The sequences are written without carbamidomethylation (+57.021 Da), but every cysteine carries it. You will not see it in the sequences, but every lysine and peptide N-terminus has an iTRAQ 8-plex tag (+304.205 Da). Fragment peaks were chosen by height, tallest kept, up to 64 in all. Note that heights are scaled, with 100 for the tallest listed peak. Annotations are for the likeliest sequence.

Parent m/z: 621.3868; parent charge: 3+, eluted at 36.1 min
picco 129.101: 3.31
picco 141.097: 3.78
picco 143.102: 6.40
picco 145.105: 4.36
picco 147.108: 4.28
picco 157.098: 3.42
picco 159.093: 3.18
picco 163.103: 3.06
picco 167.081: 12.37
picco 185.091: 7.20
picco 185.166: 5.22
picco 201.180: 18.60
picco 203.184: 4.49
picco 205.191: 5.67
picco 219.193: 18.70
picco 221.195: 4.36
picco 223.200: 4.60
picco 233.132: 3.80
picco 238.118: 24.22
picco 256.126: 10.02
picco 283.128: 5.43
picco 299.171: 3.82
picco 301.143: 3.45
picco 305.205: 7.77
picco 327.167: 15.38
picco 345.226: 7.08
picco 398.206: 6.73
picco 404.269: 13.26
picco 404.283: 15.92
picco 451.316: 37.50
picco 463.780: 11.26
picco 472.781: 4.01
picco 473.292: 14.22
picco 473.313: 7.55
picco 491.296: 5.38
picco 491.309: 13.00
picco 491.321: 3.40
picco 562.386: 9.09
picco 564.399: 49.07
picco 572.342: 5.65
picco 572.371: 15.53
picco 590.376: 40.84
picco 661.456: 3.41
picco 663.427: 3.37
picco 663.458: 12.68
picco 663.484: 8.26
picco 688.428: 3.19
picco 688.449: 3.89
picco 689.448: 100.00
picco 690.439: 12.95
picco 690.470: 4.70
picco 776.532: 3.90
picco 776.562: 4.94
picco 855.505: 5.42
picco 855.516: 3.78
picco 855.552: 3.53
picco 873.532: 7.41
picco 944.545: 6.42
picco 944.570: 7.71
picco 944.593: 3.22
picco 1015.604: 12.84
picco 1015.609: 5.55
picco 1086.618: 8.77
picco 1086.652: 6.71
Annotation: y1 451.316, y2 564.399, y3 663.458, y4 776.562, b1 404.283, b2 491.309, b3 590.376, b4 689.448, b6 873.532, b7 944.570, b8 1015.609, b9 1086.652, b2-H2O 473.313, b3-H2O 572.371, b6-H2O 855.516, a3 562.386, a4 661.456, int. PS-CO 157.098, int. PS-H2O 167.081, int. PS 185.091, int. PSA-H2O 238.118, int. PSA 256.126, int. PSAA 327.167, int. PSAAA 398.206
Sequence: VSVVPSAAALVIK [99%]
Formula: C72[13C]14H152N20[15N]2O22 | Calculated mass: 1861.1862 Da | Share of listed intensity explained: 62% | Backbone bonds with an ion: 11 of 12 | Order not shown by the fragments: P5-S6

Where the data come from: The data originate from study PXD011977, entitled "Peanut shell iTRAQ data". The sample analysed here came from Arachis hypogaea. Recorded for this sample: run type: fraction series; material: shell; extract: high-pH reversed-phase peptide fraction; itraq channels: mixed treatment conditions. The proteins were cleaved with trypsin. The mass spectrometer used for acquisition was TripleTOF 5600.